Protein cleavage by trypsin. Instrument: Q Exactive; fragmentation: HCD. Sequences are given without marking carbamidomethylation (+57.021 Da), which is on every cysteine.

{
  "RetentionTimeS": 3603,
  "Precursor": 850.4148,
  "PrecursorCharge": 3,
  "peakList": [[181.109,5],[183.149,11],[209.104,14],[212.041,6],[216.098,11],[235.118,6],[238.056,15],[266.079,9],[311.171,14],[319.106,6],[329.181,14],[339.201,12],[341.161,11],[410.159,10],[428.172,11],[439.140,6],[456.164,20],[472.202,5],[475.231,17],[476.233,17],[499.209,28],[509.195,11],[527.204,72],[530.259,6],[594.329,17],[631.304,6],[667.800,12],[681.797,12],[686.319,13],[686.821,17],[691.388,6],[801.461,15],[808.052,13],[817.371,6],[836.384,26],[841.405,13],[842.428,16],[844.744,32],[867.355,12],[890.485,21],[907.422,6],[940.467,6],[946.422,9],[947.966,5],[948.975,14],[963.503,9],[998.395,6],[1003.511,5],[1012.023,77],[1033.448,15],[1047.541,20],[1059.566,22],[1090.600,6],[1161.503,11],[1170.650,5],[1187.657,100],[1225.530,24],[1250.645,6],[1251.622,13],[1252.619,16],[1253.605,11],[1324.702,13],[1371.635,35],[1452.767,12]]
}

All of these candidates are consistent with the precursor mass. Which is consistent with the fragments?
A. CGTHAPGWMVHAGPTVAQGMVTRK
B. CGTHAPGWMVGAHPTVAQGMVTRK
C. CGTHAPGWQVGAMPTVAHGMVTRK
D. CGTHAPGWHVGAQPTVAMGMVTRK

Option B: CGTHAPGWMVGAHPTVAQGMVTRK.

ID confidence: high, 99%
Peak annotations: 1187.66 = y11, 1012.02 = y19++, 527.20 = b5, 844.74 = precursor-NH3+++, 499.21 = a5, 1225.53 = b12, 890.49 = y8, 1047.54 = y20++, 456.16 = b4, 594.33 = y11++, 209.10 = int(HA), 1324.70 = y12, 1452.77 = y14, 867.36 = b8, 681.80 = b13++, 341.16 = int(PGW), 428.17 = a4, 509.20 = b5-H2O, 963.50 = y18++, 319.11 = b3, 1090.60 = y10, 998.40 = b9, 691.39 = y6, 235.12 = int(HP), 472.20 = int(PGWM), 181.11 = int(HA-CO), 1003.51 = y19-NH3++